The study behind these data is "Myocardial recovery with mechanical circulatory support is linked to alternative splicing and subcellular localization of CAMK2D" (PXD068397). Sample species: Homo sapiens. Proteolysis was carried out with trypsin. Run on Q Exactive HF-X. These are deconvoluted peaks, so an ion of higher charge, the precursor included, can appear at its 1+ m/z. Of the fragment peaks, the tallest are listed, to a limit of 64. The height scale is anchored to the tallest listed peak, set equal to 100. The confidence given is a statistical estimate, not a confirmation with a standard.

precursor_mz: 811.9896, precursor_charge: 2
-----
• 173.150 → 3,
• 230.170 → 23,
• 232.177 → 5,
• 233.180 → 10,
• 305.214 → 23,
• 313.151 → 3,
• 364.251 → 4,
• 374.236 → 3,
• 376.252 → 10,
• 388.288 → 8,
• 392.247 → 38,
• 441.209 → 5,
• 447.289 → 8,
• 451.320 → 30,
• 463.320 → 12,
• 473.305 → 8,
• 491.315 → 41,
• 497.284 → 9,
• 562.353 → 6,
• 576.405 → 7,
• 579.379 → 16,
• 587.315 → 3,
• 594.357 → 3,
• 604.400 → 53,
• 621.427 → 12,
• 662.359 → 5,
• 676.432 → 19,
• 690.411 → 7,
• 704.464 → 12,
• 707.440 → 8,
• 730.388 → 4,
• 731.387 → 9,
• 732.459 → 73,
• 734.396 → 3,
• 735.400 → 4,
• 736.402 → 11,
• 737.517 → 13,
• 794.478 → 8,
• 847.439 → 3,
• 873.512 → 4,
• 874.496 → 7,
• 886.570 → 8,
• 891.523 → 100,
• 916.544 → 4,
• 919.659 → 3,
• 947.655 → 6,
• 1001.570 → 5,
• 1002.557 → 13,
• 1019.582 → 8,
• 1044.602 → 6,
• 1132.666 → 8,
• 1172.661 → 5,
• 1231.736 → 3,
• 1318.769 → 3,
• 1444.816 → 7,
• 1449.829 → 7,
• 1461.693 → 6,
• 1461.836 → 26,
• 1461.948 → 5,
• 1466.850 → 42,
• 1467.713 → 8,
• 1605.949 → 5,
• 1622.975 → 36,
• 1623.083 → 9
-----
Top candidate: [TMTpro]-SVLQPSQQK[TMTpro], probability 0.99
Mods: a TMTpro tag on the N-terminus and a TMTpro tag on K9
Theoretical neutral mass: 1621.9649 Da
Precursor mass error: -0.1 ppm
Intensity explained: 64%
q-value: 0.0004
From protein: Nck-associated protein 1 (NCKAP1, Q9Y2A7)
Observed mass: 1621.965 Da
Residues the ladder does not order: none
Assignments: 451.32: y1+ +K[TMTpro]; 579.38: y2+ +Q; 707.44: y3+ +Q; 794.48: y4+ +S; 891.52: y5+ +P; 1019.58: y6+ +Q; 1132.67: y7+ +L; 1231.74: y8+ +V; 392.25: b1+ +[TMTpro]-S; 491.32: b2+ +V; 604.40: b3+ +L; 732.46: b4+ +Q; 916.54: b6+ +PS; 1044.60: b7+ +Q; 1172.66: b8+ +Q; 562.35: y2-NH3+; 690.41: y3-NH3+; 873.51: y5-H2O+; 874.50: y5-NH3+; 1001.57: y6-H2O+; 1002.56: y6-NH3+; 473.31: b2-H2O+; 364.25: a1+; 463.32: a2+; 576.41: a3+; 704.46: a4+; 1622.98: prec+; 313.15: int. QPS; 441.21: int. QPSQ; 305.21: cleaved tag